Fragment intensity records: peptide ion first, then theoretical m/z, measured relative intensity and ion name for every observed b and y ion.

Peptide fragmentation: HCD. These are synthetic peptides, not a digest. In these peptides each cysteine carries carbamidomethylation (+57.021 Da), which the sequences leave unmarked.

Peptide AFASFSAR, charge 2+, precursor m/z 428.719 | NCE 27
BEGIN PEAKS
785.394 : 3 (y7)
638.326 : 100 (y6)
567.289 : 42 (y5)
480.257 : 12 (y4)
393.201 : 1 (y7(2+))
377.182 : 1 (b4)
333.188 : 6 (y3)
319.666 : 1 (y6(2+))
290.150 : 4 (b3)
284.148 : 1 (y5(2+))
246.156 : 1 (y2)
240.632 : 1 (y4(2+))
219.113 : 35 (b2)
175.119 : 3 (y1)
END PEAKS

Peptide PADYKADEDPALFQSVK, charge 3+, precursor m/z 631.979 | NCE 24
BEGIN PEAKS
1319.648 : 1 (y12)
1286.590 : 1 (b12)
1248.611 : 2 (y11)
1173.506 : 5 (b11)
1133.584 : 3 (y10)
1005.416 : 22 (b9)
1004.541 : 5 (y9)
898.939 : 25 (y16(2+))
889.514 : 44 (y8)
863.420 : 27 (y15(2+))
824.878 : 1 (b15(2+))
805.907 : 8 (y14(2+))
792.461 : 15 (y7)
781.362 : 3 (b14(2+))
761.346 : 4 (b7)
724.375 : 4 (y13(2+))
721.424 : 32 (y6)
717.333 : 2 (b13(2+))
646.320 : 3 (b6)
643.799 : 17 (b12(2+))
608.340 : 42 (y5)
587.257 : 45 (b11(2+))
575.282 : 5 (b5)
567.295 : 1 (y10(2+))
551.738 : 18 (b10(2+))
503.212 : 100 (b9(2+))
502.774 : 6 (y9(2+))
461.272 : 9 (y4)
447.187 : 4 (b4)
445.698 : 10 (b8(2+))
445.261 : 100 (y8(2+))
381.177 : 13 (b7(2+))
361.216 : 3 (y6(2+))
333.213 : 8 (y3)
323.663 : 1 (b6(2+))
304.674 : 1 (y5(2+))
288.145 : 1 (b5(2+))
284.124 : 12 (b3)
246.181 : 3 (y2)
169.097 : 23 (b2)
147.113 : 10 (y1)
END PEAKS

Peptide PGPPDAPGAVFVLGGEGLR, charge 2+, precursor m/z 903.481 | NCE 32
BEGIN PEAKS
1708.902 : 1 (y18)
1554.828 : 16 (y16)
1457.775 : 4 (y15)
1342.748 : 19 (y14)
1271.711 : 57 (y13)
1174.658 : 5 (y12)
1117.636 : 3 (y11)
1105.568 : 1 (b12)
1046.599 : 5 (y10)
1006.499 : 1 (b11)
947.531 : 9 (y9)
859.431 : 2 (b10)
854.954 : 4 (y18(2+))
826.444 : 100 (y17(2+))
800.462 : 4 (y8)
777.917 : 4 (y16(2+))
760.362 : 1 (b9)
701.394 : 5 (y7)
689.325 : 1 (b8)
671.878 : 1 (y14(2+))
636.359 : 3 (y13(2+))
588.310 : 6 (y6)
535.251 : 7 (b6)
531.289 : 2 (y5)
464.214 : 12 (b5)
349.187 : 2 (b4)
345.224 : 4 (y3)
252.134 : 4 (b3)
175.119 : 3 (y1)
155.081 : 14 (b2)
END PEAKS